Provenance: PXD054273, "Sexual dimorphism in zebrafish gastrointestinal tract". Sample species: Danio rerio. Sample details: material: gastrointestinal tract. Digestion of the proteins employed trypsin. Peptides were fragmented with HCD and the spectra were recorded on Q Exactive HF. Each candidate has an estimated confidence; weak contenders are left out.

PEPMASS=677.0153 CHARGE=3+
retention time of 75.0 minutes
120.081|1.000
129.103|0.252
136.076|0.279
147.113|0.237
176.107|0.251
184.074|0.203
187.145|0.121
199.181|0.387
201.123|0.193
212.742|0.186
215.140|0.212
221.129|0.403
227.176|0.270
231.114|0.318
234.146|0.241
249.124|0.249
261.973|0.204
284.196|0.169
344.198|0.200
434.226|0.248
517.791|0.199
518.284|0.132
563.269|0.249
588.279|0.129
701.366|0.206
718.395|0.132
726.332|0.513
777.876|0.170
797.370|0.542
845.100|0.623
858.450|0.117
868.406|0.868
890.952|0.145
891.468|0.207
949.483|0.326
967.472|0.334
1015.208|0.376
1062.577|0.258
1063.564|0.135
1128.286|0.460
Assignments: 120.081 = imm. F, 129.103 = y1-H2O, 136.076 = imm. Y, 147.113 = y1, 187.145 = internal TL-CO, 199.181 = internal LL-CO, 215.140 = internal TL, 221.129 = a2, 227.176 = internal LL, 231.114 = b2-H2O, 234.146 = y2, 249.124 = b2, 284.196 = internal LVA, 344.198 = b3-H2O, 434.226 = y4, 563.269 = y5, 588.279 = internal LC(cam)K(cam)E, 726.332 = y6, 777.876 = y13^2+, 797.370 = y7, 868.406 = y8, 949.483 = b7, 967.472 = y9, 1062.577 = b8
Leading candidate: FTLLC(cam)K(cam)ELVAAYEAESK, about even / FTLLC(cam)KE(cam)LVAAYEAESK, less likely
The peaks do not settle the modification site.
Neutral mass: 2028.024 Da